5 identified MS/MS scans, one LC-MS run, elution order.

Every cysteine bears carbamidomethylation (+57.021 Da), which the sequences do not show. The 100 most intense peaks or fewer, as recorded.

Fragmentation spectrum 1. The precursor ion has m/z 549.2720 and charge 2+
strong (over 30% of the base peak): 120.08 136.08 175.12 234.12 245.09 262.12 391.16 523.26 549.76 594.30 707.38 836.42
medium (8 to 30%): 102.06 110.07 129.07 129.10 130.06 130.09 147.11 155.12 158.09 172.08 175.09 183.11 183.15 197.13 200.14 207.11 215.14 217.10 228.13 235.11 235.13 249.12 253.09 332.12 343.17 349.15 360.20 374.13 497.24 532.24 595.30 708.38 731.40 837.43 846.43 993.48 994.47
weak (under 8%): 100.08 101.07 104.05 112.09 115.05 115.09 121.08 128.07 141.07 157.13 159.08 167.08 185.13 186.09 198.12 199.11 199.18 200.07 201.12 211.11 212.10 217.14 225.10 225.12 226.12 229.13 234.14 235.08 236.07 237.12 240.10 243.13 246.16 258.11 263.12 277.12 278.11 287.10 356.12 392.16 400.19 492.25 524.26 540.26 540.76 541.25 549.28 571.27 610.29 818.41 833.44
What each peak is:
102.06  imm(E)
112.09  imm(R-NH3)
120.08  imm(F)
121.08  imm(F) M+1
136.08  imm(Y)
157.13  internal IA-CO
158.09  y1-NH3
175.12  y1
185.13  internal IA
186.09  internal NA
207.11  internal AY-CO
215.14  internal EI-CO
225.12  internal EI-H2O
229.13  y2-NH3
234.12  a2
235.11  internal AY
243.13  internal EI
245.09  b2-NH3
246.16  y2
249.12  internal FE-CO
262.12  b2
263.12  b2 M+1
277.12  internal FE
278.11  internal YN
343.17  y3-NH3
349.15  internal AYN
360.20  y3
374.13  b3-NH3
391.16  b3
392.16  b3 M+1
492.25  y8(2+)
523.26  y4
524.26  y4 M+1
540.26  precursor-H2O(2+)
540.76  precursor-NH3(2+)
594.30  y5
595.30  y5 M+1
707.38  y6
708.38  y6 M+1
818.41  y7-H2O
836.42  y7
837.43  y7 M+1
Call: NFEIAYNAR
Match probability: 99%
Other candidates: -
Intensity explained: 62%
Backbone bonds with an ion: 8 of 8
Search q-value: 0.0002

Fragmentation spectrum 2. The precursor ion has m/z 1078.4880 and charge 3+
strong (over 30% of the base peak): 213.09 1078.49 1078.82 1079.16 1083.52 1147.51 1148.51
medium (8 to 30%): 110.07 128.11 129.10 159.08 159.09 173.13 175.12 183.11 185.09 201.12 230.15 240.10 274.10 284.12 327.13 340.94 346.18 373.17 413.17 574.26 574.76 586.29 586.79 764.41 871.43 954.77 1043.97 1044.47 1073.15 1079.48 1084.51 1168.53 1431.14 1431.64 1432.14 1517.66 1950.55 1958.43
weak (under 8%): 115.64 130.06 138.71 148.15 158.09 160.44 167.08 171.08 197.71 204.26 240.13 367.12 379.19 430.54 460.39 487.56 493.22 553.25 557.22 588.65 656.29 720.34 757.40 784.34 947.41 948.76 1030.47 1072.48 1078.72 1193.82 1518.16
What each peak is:
158.09  y1-NH3
159.09  imm(W)
173.13  a2
175.12  y1
183.11  b2-H2O
201.12  b2
230.15  a3
240.13  b3-H2O
274.10  internal TGD
284.12  internal PDA
327.13  internal PDN
346.18  y3
373.17  b4
413.17  internal PDAE
493.22  y4
574.26  y10(2+)
574.76  y10(2+) M+1
656.29  b7
720.34  y6
757.40  y7-CH4SO
871.43  y8-CH4SO
1043.97  b19(2+)
1044.47  b19(2+) M+1
1072.48  precursor-H2O(3+)
1078.49  precursor(3+)
1078.82  precursor(3+) M+1
1079.16  precursor(3+) M+2
1079.48  precursor(3+) M+3
1083.52  y10-CH4SO
1147.51  y10
1148.51  y10 M+1
1168.53  y20(2+)
1431.14  y25(2+)
1431.64  y25(2+) M+1
1432.14  y25(2+) M+2
Call: VTGDPDAEITWTKEGEDELPDNTQVM[Oxidation]GNR
Match probability: 90%
Other candidates: -
Intensity explained: 65%
Backbone bonds with an ion: 9 of 28
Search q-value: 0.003

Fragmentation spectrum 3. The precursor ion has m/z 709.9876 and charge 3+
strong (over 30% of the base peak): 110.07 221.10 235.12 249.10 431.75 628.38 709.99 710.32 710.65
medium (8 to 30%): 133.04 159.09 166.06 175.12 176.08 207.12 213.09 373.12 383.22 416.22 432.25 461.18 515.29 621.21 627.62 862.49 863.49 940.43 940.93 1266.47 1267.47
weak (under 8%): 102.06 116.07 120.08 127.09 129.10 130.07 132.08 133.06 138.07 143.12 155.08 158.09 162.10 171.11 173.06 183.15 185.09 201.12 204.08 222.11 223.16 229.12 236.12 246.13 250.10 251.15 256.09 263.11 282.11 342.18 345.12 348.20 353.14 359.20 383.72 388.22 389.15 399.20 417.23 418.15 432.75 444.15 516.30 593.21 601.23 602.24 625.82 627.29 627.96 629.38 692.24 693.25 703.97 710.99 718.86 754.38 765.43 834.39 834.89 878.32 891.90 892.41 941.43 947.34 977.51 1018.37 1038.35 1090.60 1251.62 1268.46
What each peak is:
110.07  imm(H)
127.09  internal GP-CO
133.04  imm(C(cam))
155.08  internal GP
158.09  y1-NH3
159.09  imm(W)
175.12  y1
185.09  internal PS
201.12  internal LD-CO
207.12  internal HP-CO
213.09  internal PD
221.10  a2
222.11  a2 M+1
223.16  internal HL-CO
229.12  internal LD
235.12  internal HP
236.12  internal HP M+1
249.10  b2
250.10  b2 M+1
251.15  internal HL
342.18  y3-NH3
348.20  internal PHL
359.20  y3
373.12  internal PDC
383.22  y7(2+)
383.72  y7(2+) M+1
389.15  internal CLD
399.20  y4-NH3
416.22  y4
417.23  y4 M+1
418.15  internal CAW
431.75  y8(2+)
432.25  y8(2+) M+1
432.75  y8(2+) M+2
444.15  b4-NH3
461.18  b4
515.29  y5
516.30  y5 M+1
593.21  a5
621.21  b5
625.82  y11(2+)
627.29  y16(3+)
627.62  y16(3+) M+1
627.96  y16(3+) M+2
628.38  y6
629.38  y6 M+1
692.24  b6
693.25  b6 M+1
709.99  precursor(3+)
710.32  precursor(3+) M+1
710.65  precursor(3+) M+2
710.99  precursor(3+) M+3
718.86  y12(2+)
754.38  y13(2+)
765.43  y7
834.39  y14(2+)
862.49  y8
863.49  y8 M+1
878.32  b7
891.90  y15(2+)
892.41  y15(2+) M+1
940.43  y16(2+)
940.93  y16(2+) M+1
941.43  y16(2+) M+2
977.51  y9
1038.35  b8
1090.60  y10
1266.47  b10
1267.47  b10 M+1
Call: [Gln->pyro-Glu]-QHPDCAWCLDPHLVGPSR
Match probability: 99%
Other candidates: -
Intensity explained: 87%
Backbone bonds with an ion: 15 of 17
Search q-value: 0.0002

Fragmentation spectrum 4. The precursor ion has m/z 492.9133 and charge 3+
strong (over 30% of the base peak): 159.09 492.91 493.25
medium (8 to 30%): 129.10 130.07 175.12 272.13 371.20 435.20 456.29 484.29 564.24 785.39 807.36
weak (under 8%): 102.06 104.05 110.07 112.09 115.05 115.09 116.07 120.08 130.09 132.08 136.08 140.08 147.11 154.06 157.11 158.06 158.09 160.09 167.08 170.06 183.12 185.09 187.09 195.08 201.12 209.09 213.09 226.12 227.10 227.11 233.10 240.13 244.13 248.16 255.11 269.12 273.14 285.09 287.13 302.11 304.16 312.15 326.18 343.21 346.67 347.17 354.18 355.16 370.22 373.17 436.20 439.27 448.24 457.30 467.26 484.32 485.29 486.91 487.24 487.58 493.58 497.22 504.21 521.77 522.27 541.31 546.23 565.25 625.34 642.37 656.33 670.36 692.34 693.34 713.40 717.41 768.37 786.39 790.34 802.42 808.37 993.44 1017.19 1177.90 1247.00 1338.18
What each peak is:
102.06  imm(E)
104.05  imm(M)
112.09  imm(R-NH3)
157.11  y1-H2O
158.09  y1-NH3
159.09  imm(W)
160.09  imm(W) M+1
175.12  y1
244.13  internal DK
255.11  b2-NH3
272.13  b2
273.14  b2 M+1
287.13  y2-NH3
302.11  internal WD
304.16  y2
343.21  a3
346.67  y5(2+)
347.17  y5(2+) M+1
354.18  b3-NH3
355.16  internal DKE-H2O
371.20  b3
373.17  internal DKE
435.20  y3
436.20  y3 M+1
448.24  b7-H2O(2+)
456.29  a4
457.30  a4 M+1
467.26  b4-NH3
484.29  b4
485.29  b4 M+1
486.91  precursor-H2O(3+)
487.24  precursor-H2O(3+) M+1
487.58  precursor-H2O(3+) M+2
492.91  precursor(3+)
493.25  precursor(3+) M+1
493.58  precursor(3+) M+2
497.22  y7(2+)
504.21  internal DKEM
521.77  b8(2+)
522.27  b8(2+) M+1
546.23  y4-H2O
564.24  y4
565.25  y4 M+1
642.37  a5
670.36  b5
692.34  y5
693.34  y5 M+1
768.37  b6-NH3
785.39  b6
786.39  b6 M+1
790.34  y6-NH3
807.36  y6
808.37  y6 M+1
993.44  y7
Call: RDVIWDKEMER
Match probability: 99%
Other candidates: -
Intensity explained: 78%
Backbone bonds with an ion: 9 of 10
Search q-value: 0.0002

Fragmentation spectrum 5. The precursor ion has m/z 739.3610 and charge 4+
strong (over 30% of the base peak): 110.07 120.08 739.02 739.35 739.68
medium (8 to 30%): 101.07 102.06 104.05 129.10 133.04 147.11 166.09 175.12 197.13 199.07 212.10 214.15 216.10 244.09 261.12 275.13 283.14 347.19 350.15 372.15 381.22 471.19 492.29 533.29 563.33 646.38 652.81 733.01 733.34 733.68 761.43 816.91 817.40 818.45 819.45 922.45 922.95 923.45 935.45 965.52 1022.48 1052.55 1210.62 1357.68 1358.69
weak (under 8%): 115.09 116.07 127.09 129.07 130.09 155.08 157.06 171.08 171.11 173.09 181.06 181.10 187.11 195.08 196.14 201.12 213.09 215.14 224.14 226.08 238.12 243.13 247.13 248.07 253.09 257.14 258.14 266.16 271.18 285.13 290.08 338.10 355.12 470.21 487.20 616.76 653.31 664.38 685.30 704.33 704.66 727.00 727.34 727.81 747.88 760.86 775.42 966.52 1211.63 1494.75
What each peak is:
101.07  a1
102.06  imm(E)
104.05  imm(M)
110.07  imm(H)
129.10  y1-H2O
130.09  y1-NH3
133.04  imm(C(cam))
147.11  y1
214.15  a2
224.14  b2-H2O
258.14  y2-H2O
283.14  internal PNA
347.19  y3
470.21  b4-H2O
471.19  b4-NH3
533.29  y5
646.38  y6
652.81  y12(2+)
653.31  y12(2+) M+1
760.86  b13-NH3(2+)
775.42  y7
816.91  b14-H2O(2+)
817.40  b14-H2O(2+) M+1
922.45  b16-H2O(2+)
922.95  b16-NH3(2+)
923.45  b16-NH3(2+) M+1
935.45  y8
1022.48  y9
Call: QLMDLENDAHKLEIPNASCELSVAEK
Match probability: 90%
Other candidates: -
Intensity explained: 30%
Backbone bonds with an ion: 8 of 25
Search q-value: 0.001

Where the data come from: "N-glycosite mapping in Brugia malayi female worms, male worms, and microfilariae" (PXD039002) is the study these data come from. The sample under study is from Brugia malayi. The study maps N-linked glycosylation sites across the proteome of the filarial parasite Brugia malayi at three host stages: adult female worms, adult male worms and microfilariae. Tryptic peptides were deglycosylated with PNGase F in 18O water, either without enrichment (total) or after Fbs1-GYR enrichment of N-glycopeptides. Each stage sample was a pooled lysate analysed in technical triplicate. Recorded for this sample: material: whole worms; time: adult male; treatment: PNGase F deglycosylation in 18O water; extract: total tryptic peptides (no enrichment). Protein cleavage by trypsin. The experiment used Q Exactive as its mass spectrometer.